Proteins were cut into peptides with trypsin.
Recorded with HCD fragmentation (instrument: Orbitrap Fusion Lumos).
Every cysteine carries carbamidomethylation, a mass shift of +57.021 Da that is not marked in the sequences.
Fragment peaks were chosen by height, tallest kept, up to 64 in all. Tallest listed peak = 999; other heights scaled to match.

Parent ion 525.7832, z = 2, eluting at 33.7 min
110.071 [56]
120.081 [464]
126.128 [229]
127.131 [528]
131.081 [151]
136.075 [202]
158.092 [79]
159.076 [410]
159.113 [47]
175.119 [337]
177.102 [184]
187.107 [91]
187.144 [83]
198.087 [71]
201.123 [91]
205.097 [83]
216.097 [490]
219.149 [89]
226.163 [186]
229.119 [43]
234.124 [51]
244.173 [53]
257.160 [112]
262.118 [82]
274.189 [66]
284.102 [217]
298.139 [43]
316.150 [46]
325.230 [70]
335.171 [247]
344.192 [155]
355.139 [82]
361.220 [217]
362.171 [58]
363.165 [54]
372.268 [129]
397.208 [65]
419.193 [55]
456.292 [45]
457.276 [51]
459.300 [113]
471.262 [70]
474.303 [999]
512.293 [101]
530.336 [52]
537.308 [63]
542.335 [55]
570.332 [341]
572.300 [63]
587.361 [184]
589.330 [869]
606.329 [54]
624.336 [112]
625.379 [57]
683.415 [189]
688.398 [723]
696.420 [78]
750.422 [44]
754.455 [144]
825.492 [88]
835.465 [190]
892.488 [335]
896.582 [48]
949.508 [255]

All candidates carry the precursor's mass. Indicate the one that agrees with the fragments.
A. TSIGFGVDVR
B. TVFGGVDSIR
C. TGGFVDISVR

Option: C; peptide: TGGFVDISVR. Matched fragment ions of the b and y series: 3 for A, 4 for B and 12 for C.

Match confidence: 99%
Identified fragments:
- 120.081: imm(F)
- 131.081: a2
- 158.092: y1-NH3
- 159.076: b2
- 159.113: int(SV-CO)
- 175.119: y1
- 177.102: int(GF-CO)
- 187.107: int(SV)
- 198.087: b3-H2O
- 201.123: int(IS)
- 205.097: int(GF)
- 216.097: b3
- 229.119: int(DI)
- 257.160: y2-NH3
- 262.118: int(GGF)
- 274.189: y2
- 298.139: int(DIS-H2O)
- 316.150: int(DIS)
- 335.171: a4
- 344.192: y3-NH3
- 361.220: y3
- 362.171: int(FVD)
- 363.165: b4
- 419.193: int(GFVD)
- 456.292: y4-H2O
- 457.276: y4-NH3
- 474.303: y4
- 572.300: y5-NH3
- 589.330: y5
- 688.398: y6
- 835.465: y7
- 892.488: y8
- 949.508: y9